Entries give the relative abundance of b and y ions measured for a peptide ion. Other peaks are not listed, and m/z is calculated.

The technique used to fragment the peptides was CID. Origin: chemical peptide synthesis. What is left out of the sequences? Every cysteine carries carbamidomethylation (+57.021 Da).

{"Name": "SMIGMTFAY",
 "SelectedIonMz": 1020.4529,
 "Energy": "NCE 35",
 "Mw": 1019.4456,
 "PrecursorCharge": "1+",
 "peakList": {"501.234": [8, "y4"], "520.226": [8, "b5"], "621.273": [19, "b6"], "632.275": [3, "y5"], "689.296": [16, "y6"], "768.342": [36, "b7"], "802.380": [28, "y7"], "839.379": [100, "b8"]}}

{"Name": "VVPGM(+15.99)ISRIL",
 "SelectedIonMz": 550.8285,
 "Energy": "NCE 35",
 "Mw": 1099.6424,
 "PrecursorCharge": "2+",
 "peakList": {"199.144": [1, "b2"], "428.739": [1, "b8++"], "451.760": [100, "y8++"], "485.281": [7, "b9++"], "856.471": [2, "b8"], "902.513": [8, "y8"]}}

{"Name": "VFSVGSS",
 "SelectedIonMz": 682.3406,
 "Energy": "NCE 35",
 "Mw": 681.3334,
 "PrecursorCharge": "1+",
 "peakList": {"247.144": [20, "b2"], "250.103": [7, "y3"], "334.176": [19, "b3"], "349.172": [48, "y4"], "433.245": [48, "b4"], "436.204": [93, "y5"], "490.266": [76, "b5"], "577.298": [100, "b6"], "583.272": [13, "y6"]}}

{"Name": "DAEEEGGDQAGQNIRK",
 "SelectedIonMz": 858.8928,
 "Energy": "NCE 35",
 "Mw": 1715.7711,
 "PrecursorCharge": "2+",
 "peakList": {"303.214": [5, "y2"], "316.114": [4, "b3"], "416.298": [4, "y3"], "445.157": [6, "b4"], "457.762": [2, "y8++"], "530.341": [13, "y4"], "543.786": [2, "y10++"], "572.297": [19, "y11++"], "574.199": [9, "b5"], "631.221": [3, "b6"], "636.818": [20, "y12++"], "658.399": [8, "y5"], "688.242": [5, "b7"], "701.339": [28, "y13++"], "715.421": [38, "y6"], "765.861": [17, "y14++"], "785.840": [9, "b15++"], "786.458": [34, "y7"], "801.379": [100, "y15++"], "803.269": [26, "b8"], "914.517": [96, "y8"], "931.328": [4, "b9"], "1002.365": [11, "b10"], "1029.544": [11, "y9"], "1059.386": [2, "b11"], "1086.565": [15, "y10"], "1143.587": [48, "y11"], "1187.445": [3, "b12"], "1272.629": [17, "y12"], "1301.488": [2, "b13"], "1401.672": [5, "y13"], "1414.572": [6, "b14"], "1570.673": [6, "b15"]}}

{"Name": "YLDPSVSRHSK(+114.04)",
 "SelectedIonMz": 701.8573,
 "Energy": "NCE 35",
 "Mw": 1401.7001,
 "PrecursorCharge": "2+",
 "peakList": {"261.156": [2, "y1"], "277.155": [2, "b2"], "348.188": [4, "y2"], "392.182": [4, "b3"], "414.228": [1, "y6++"], "457.744": [2, "y7++"], "485.247": [3, "y3"], "506.270": [100, "y8++"], "563.784": [16, "y9++"], "620.326": [2, "y10++"], "641.348": [2, "y4"], "675.335": [3, "b6"], "728.380": [9, "y5"], "827.448": [3, "y6"], "914.480": [3, "y7"], "918.468": [2, "b8"], "1011.533": [12, "y8"], "1055.527": [4, "b9"], "1126.560": [4, "y9"], "1142.559": [2, "b10"]}}

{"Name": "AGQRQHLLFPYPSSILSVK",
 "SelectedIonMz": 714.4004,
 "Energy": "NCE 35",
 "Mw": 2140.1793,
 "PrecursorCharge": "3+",
 "peakList": {"339.675": [4, "b6++"], "396.217": [22, "b7++"], "413.226": [2, "b4"], "415.753": [6, "y8++"], "446.297": [2, "y4"], "452.759": [57, "b8++"], "497.284": [3, "y9++"], "526.293": [100, "b9++"], "541.284": [2, "b5"], "545.811": [21, "y10++"], "574.820": [8, "b10++"], "619.345": [20, "y11++"], "646.413": [3, "y6"], "656.352": [26, "b11++"], "675.887": [6, "y12++"], "678.343": [18, "b6"], "704.878": [29, "b12++"], "732.429": [2, "y13++"], "733.445": [3, "y7"], "748.394": [2, "b13++"], "791.427": [8, "b7"], "800.958": [2, "y14++"], "830.498": [42, "y8"], "848.452": [6, "b15++"], "864.988": [4, "y15++"], "904.511": [20, "b8"], "943.038": [3, "y16++"], "948.510": [5, "b17++"], "993.562": [9, "y9"], "998.044": [4, "b18++"], "1007.068": [3, "y17++"], "1051.580": [26, "b9"], "1090.614": [75, "y10"], "1237.683": [17, "y11"], "1350.767": [5, "y12"]}}

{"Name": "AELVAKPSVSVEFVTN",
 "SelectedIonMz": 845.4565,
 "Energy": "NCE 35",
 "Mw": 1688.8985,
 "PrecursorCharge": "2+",
 "peakList": {"314.171": [8, "b3"], "333.177": [4, "y3"], "413.239": [21, "b4"], "448.266": [2, "b9++"], "480.245": [8, "y4"], "484.277": [30, "b5"], "541.316": [7, "b11++"], "605.838": [33, "b12++"], "609.288": [10, "y5"], "612.372": [45, "b6"], "639.340": [3, "y12++"], "679.372": [73, "b13++"], "688.875": [4, "y13++"], "708.356": [4, "y6"], "709.424": [4, "b7"], "728.906": [88, "b14++"], "745.417": [7, "y14++"], "779.430": [100, "b15++"], "795.388": [13, "y7"], "796.456": [15, "b8"], "809.938": [9, "y15++"], "894.457": [1, "y8"], "895.525": [38, "b9"], "982.557": [9, "b10"], "1078.542": [40, "y10"], "1081.625": [33, "b11"], "1206.636": [11, "y11"], "1210.668": [35, "b12"], "1277.674": [19, "y12"], "1357.736": [19, "b13"], "1376.742": [2, "y13"], "1456.805": [16, "b14"]}}

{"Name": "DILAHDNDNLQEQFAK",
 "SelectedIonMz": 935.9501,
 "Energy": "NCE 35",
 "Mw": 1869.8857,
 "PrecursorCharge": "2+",
 "peakList": {"342.202": [6, "b3"], "365.218": [7, "y3"], "413.239": [3, "b4"], "447.701": [10, "b8++"], "493.277": [13, "y4"], "546.770": [1, "y9++"], "550.298": [21, "b5"], "561.265": [3, "b10++"], "622.320": [20, "y5"], "625.294": [3, "b11++"], "661.305": [21, "y11++"], "665.325": [20, "b6"], "689.815": [58, "b12++"], "729.834": [92, "y12++"], "750.378": [21, "y6"], "753.845": [4, "b13++"], "765.353": [70, "y13++"], "779.368": [11, "b7"], "821.895": [69, "y14++"], "827.379": [11, "b14++"], "862.897": [8, "b15++"], "863.462": [13, "y7"], "878.437": [48, "y15++"], "894.395": [38, "b8"], "977.505": [65, "y8"], "1008.438": [14, "b9"], "1092.532": [15, "y9"], "1121.522": [27, "b10"], "1206.575": [44, "y10"], "1249.581": [31, "b11"], "1321.602": [100, "y11"], "1378.623": [27, "b12"], "1458.661": [48, "y12"], "1506.682": [23, "b13"], "1529.698": [23, "y13"], "1653.750": [13, "b14"], "1724.787": [10, "b15"]}}